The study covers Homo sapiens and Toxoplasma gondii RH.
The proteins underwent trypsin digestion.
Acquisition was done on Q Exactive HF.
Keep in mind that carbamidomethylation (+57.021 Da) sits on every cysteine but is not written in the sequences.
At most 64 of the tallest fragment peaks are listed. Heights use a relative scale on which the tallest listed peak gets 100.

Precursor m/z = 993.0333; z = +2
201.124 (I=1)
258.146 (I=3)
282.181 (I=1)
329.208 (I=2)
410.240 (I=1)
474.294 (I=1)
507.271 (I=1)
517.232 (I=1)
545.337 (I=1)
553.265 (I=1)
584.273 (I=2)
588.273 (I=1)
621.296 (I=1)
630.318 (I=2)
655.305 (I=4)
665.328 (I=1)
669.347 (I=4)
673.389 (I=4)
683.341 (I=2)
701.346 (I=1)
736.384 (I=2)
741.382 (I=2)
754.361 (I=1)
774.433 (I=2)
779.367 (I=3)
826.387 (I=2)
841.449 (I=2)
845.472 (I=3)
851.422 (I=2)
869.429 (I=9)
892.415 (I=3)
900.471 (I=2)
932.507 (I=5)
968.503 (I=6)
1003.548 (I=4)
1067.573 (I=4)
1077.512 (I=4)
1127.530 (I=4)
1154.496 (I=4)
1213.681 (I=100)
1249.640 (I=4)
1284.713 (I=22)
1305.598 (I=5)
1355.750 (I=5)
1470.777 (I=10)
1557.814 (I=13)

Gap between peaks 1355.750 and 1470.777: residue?
A difference of 115.027 is observed; it matches aspartate (D), residue mass 115.027.

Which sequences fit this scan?
1) TVGVASDAAPLASATGAAEVVK 0.99

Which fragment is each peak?
201.124 b2, 258.146 b3, 282.181 int APL, 410.240 b5-H2O, 474.294 y4, 545.337 y5, 630.318 b7, 673.389 y7, 683.341 b8-H2O, 701.346 b8, 754.361 b9-H2O, 774.433 y8, 845.472 y9, 851.422 b10-H2O, 869.429 b10, 932.507 y10, 1003.548 y11, 1213.681 y13, 1284.713 y14, 1355.750 y15, 1470.777 y16, 1557.814 y17

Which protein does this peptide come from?
CUE domain-containing protein (TGRH88_029980, A0A7J6K9C9, Toxoplasma gondii), residues 91 to 112.

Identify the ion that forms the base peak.
m/z 1213.681 corresponds to y13, i.e. the last 13 residues (PLASATGAAEVVK), charge 1+.

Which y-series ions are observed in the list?
y4, y5, y7, y8, y9, y10, y11, y13, y14, y15, y16 and y17.

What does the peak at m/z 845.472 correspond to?
It is y9 at m/z 845.472: the last 9 residues (ATGAAEVVK), charge 1+.